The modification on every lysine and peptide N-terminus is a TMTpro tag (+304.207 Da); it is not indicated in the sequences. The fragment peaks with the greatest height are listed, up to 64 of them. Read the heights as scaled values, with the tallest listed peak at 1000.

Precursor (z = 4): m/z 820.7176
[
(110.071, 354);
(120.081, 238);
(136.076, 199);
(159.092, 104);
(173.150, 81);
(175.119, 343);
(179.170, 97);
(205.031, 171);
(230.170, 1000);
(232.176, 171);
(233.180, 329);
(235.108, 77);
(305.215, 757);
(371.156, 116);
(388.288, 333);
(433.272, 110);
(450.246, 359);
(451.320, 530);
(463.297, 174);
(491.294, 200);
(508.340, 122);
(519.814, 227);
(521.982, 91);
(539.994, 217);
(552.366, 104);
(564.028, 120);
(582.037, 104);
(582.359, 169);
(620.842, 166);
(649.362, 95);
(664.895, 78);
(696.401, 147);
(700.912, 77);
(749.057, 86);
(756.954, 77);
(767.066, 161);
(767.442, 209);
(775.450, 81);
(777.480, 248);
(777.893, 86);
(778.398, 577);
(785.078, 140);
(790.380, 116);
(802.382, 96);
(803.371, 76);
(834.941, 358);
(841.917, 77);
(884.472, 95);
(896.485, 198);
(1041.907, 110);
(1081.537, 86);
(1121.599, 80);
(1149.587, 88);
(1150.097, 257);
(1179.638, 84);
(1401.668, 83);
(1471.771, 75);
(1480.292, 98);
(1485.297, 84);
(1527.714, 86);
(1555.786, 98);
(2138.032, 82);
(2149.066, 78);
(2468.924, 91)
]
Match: WKDSDEADLVLAKEANMK (confident, 99%)
PTMs: only the fixed ones; Share of listed intensity explained: 36%; Backbone bonds with an ion: 12 of 17; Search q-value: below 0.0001; Protein's organism: Homo sapiens; Measured neutral mass: 3278.841 Da; Residues whose order the peaks leave open: K2-D3, S4-D5, E6-D8, L11-A12
Explained peaks:
| m/z | ion |
|---|---|
| 451.320 | y1 |
| 582.359 | y2 |
| 696.401 | y3 |
| 767.442 | y4 |
| 896.485 | y5 |
| 664.895 | y6++ |
| 756.954 | y8++ |
| 491.294 | b1 |
| 519.814 | b3++ |
| 620.842 | b5++ |
| 1555.786 | b8 |
| 778.398 | b8++ |
| 834.941 | b9++ |
| 884.472 | b10++ |
| 463.297 | a1 |
| 159.092 | imm(W) |
| 305.215 | whole tag |

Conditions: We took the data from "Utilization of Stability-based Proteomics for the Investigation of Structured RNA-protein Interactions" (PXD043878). The material is from Homo sapiens. Sample details: strain: LNCaP; material: nuclear lysate. The digesting enzyme was trypsin. The measurements used Orbitrap Exploris 480 as the mass spectrometer and HCD for fragmentation.